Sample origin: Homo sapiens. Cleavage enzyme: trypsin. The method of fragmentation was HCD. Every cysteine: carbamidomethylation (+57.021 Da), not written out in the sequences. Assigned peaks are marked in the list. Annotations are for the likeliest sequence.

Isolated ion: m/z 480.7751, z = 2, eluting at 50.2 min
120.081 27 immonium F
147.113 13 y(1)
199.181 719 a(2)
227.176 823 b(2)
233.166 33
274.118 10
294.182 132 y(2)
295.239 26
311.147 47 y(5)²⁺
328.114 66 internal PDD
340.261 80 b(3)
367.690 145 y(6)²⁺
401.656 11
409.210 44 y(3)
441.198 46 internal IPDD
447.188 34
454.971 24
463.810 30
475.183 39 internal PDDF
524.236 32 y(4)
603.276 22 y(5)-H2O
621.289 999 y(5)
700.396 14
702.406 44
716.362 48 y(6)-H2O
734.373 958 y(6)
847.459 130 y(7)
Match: LLIPDDFK (0.50) / LLLPDDFK (0.50)
Precursor neutral mass: 959.536 Da